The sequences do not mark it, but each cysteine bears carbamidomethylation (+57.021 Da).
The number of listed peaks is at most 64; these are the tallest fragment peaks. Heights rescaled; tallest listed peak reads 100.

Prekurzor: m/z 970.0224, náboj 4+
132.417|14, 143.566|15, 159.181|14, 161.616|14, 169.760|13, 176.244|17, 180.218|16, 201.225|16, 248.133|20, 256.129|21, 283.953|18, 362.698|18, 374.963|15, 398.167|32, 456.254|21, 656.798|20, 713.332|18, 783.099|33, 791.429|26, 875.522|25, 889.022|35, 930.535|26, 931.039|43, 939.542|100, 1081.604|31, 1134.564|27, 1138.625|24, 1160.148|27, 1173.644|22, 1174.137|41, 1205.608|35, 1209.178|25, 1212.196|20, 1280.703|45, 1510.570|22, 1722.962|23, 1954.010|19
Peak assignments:
791.429,y7
1134.564,y10 +DVE
1205.608,y11 +A
889.022,b16^2
939.542,b17^2 +T
1173.644,b22^2
930.535,b17-18^2
931.039,b17-17^2
256.129,internal TPG
398.167,internal PGEN
1174.137,b22^2+i
Candidates:
#1 LVNERPATTLRDLLAITPGENAVNIADVEPASELFK (60%)

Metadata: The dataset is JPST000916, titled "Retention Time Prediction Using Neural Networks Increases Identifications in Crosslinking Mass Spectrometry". The sample analysed here came from Escherichia coli. The sample: material: Fanconi anaemia monoubiquitin ligase complex; extract: SCX fractionation; fraction: SCX 16. Proteins were proteolysed with trypsin. The measurements were made on Q Exactive.